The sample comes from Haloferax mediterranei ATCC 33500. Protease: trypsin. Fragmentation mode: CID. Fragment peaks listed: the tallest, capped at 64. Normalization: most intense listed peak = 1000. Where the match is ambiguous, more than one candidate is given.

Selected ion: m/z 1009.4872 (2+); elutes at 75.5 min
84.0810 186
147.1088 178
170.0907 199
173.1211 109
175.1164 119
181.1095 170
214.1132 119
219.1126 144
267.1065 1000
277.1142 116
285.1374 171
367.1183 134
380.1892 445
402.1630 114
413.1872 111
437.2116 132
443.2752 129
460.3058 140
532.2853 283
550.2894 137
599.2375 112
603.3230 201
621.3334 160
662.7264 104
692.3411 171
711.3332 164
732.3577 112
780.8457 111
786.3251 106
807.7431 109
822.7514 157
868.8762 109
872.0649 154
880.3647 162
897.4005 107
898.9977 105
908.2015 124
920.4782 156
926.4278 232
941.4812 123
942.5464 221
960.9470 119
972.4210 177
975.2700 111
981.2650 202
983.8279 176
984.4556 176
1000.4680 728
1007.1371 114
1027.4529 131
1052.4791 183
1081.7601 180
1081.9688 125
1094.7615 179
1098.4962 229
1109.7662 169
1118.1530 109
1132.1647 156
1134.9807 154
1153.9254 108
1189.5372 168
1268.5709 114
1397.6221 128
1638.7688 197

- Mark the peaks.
  175.1164 [y1 +R] | 692.3411 [y6] | 926.4278 [y8 +YA] | 1098.4962 [y10 +GD] | 1268.5709 [y12 +GL] | 1397.6221 [y13 +E] | 1638.7688 [y16 +GLA] | 267.1065 [b2 +EH] | 380.1892 [b3 +I] | 437.2116 [b4 +G] | 550.2894 [b5 +L] | 621.3334 [b6 +A] | 920.4782 [b9 +EGL] | 532.2853 [b5-H2O] | 603.3230 [b6-H2O] | 732.3577 [b7-H2O] | 1000.4680 [parent-H2O^2]

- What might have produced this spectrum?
  EHIGLAEGLGDYASGEMLR, probability 0.99

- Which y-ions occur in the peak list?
  y1, y6, y8, y10, y12, y13 and y16.

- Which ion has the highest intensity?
  m/z 267.1065 = b2; the first 2 residues (EH), charge 1+.